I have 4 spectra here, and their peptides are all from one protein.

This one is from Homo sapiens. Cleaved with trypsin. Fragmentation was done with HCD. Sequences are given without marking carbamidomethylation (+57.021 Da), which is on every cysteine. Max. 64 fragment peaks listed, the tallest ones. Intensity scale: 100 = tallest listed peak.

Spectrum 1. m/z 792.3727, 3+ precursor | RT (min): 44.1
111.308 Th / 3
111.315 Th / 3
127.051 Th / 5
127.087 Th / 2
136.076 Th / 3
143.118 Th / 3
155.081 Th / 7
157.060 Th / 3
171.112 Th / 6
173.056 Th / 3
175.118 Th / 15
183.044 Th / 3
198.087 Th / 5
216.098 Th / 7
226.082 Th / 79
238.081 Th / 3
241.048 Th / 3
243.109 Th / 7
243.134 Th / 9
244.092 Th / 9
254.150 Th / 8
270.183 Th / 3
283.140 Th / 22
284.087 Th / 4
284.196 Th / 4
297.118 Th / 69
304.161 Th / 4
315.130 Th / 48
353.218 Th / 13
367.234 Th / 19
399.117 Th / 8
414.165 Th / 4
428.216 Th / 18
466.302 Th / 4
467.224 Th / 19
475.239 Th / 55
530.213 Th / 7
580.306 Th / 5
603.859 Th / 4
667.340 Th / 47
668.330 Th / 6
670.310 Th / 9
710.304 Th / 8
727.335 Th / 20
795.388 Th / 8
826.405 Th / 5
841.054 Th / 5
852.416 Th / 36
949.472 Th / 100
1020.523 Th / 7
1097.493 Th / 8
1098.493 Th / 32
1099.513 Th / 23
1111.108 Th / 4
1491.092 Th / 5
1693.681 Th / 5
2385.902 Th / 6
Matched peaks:
y1 +R	175.118
y2 +E	304.161
y3 +Y	467.224
y4 +L	580.306
y5 +S	667.340
y7 +GQ	852.416
y8 +P	949.472
y8++	475.239
b2 +[Acetyl]-GG	157.060
b3 +S	244.092
b4 +A	315.130
b5 +L	428.216
b7 +NQ	670.310
b8 +G	727.335
b9 +V	826.405
b3-H2O	226.082
b4-H2O	297.118
b8-NH3	710.304
a3	216.098
internal PG-CO	127.087
internal PG	155.081
internal GD	173.056
internal NQ	243.109
internal LE	243.134
internal GVL	270.183
internal PGQ	283.140
Imm-Y	136.076
Sequence: [Acetyl]-GGSALNQGVLEGDDAPGQSLYER
Assignment confidence: 99%
Close rivals: none close

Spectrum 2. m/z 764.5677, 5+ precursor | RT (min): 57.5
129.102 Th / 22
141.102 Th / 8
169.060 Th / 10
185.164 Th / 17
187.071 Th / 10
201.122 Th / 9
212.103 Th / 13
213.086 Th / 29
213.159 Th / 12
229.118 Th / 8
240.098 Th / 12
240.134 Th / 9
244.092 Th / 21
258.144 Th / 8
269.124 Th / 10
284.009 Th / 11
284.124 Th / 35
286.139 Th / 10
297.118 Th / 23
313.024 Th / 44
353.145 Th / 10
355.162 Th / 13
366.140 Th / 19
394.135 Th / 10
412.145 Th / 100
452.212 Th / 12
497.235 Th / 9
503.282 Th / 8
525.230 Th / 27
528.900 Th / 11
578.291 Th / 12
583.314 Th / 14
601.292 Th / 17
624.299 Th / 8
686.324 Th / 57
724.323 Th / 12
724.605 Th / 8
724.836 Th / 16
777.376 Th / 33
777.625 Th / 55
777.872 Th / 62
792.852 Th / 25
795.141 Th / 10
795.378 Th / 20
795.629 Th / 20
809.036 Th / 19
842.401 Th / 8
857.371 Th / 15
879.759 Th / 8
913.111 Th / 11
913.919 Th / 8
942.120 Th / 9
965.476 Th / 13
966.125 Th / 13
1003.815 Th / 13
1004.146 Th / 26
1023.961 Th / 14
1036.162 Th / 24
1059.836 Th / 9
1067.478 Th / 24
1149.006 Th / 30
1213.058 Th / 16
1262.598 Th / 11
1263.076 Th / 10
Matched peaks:
y5	686.324
y9++	601.292
y11++ +MD	724.323
y12++ +H	792.852
y12+++	528.900
y13++ +E	857.371
y14++ +L	913.919
y16++ +GY	1023.961
y17++ +S	1067.478
y18++ +Y	1149.006
y19++ +K	1213.058
y19+++	809.036
y20++ +V	1262.598
y21+++ +L	879.759
y24+++ +ASV	965.476
y25+++ +D	1003.815
y26+++ +P	1036.162
y27+++ +A	1059.836
b2 +EG	187.071
b2-H2O	169.060
b3-H2O	240.098
b4-H2O	297.118
b5-H2O	412.145
b6-H2O	525.230
b7-H2O	624.299
internal LV-CO	185.164
internal DL-CO	201.122
internal PD	213.086
internal LV	213.159
internal DL	229.118
internal ASV-H2O	240.134
internal AGD	244.092
internal ASV	258.144
internal APD	284.124
internal GDL	286.139
internal APDA	355.162
y25+++ isotope	1004.146
Sequence: EGAGDLVAPDASVLVKYSGYLEHMDRPFDSNYFR
Assignment confidence: 99%
Close rivals: none close

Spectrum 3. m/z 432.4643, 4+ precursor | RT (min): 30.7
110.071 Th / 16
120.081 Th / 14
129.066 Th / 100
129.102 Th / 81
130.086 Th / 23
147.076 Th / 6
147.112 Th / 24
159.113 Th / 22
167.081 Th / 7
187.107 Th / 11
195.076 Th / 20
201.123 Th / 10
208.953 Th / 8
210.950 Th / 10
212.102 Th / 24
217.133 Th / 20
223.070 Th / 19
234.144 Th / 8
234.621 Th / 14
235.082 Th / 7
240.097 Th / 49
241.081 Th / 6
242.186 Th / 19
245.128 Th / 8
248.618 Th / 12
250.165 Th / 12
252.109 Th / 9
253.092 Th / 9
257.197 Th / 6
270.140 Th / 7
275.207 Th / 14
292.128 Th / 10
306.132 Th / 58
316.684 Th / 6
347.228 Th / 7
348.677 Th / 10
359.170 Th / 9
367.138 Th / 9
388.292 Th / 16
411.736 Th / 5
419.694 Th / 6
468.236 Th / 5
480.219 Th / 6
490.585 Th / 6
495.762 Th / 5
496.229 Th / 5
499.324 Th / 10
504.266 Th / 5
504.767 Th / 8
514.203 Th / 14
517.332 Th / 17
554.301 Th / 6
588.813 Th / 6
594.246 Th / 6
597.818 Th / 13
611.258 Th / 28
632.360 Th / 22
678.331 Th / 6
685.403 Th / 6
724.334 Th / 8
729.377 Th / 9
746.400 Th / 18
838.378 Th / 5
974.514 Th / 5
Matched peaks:
y1 +K	147.112
y2 +K	275.207
y3 +L	388.292
y4 +E	517.332
y5 +N[Deamidated]	632.360
y5++	316.684
y6 +N	746.400
y8 +DI	974.514
y12+++	490.585
y1-H2O	129.102
y1-NH3	130.086
y2-H2O	257.197
y4-H2O	499.324
y4-H2O++	250.165
y6-NH3	729.377
y11-NH3++	678.331
b2-H2O	240.097
b2-NH3	241.081
internal PFN	359.170
internal NHD	367.138
internal NHDI	480.219
internal PFNH	496.229
internal FNHD	514.203
internal PFNHD	611.258
Imm-H	110.071
Imm-F	120.081
Sequence: EQPFNHDINN[Deamidated]ELKK
Assignment confidence: 99%
Close rivals: none close

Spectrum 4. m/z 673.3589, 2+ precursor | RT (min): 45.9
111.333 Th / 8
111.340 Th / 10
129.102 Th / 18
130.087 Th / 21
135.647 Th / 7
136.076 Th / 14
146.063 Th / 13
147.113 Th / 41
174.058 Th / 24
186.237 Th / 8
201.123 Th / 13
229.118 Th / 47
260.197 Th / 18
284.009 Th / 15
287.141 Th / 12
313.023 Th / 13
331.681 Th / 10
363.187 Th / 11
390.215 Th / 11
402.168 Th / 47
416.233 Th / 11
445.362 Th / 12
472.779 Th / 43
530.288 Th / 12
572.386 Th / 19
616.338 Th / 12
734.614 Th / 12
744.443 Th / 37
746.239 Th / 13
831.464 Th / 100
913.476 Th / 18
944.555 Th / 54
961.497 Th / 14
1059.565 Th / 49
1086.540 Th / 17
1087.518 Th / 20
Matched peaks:
y1 +K	147.113
y2 +L	260.197
y5 +RGV	572.386
y7 +GD	744.443
y8 +S	831.464
y8++	416.233
y9 +I	944.555
y9++	472.779
y10 +D	1059.565
y10++	530.288
b1 +[Acetyl]-M	174.058
b2 +L	287.141
b3 +D	402.168
b10	1086.540
y1-H2O	129.102
y1-NH3	130.087
a1	146.063
internal IS	201.123
internal LD	229.118
Sequence: [Acetyl]-MLDISGDRGVLK
Assignment confidence: 99%
Close rivals: none close

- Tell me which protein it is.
  Inactive peptidyl-prolyl cis-trans isomerase FKBP6 (FKBP6, O75344).

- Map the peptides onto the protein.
  GGSALNQGVLEGDDAPGQSLYER (2-24), MLDISGDRGVLK (29-40), EGAGDLVAPDASVLVKYSGYLEHMDRPFDSNYFR (45-78), EQPFNHDINNELKK (282-295).

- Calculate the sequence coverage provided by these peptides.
  Coverage: 83 of 327 residues, 25%.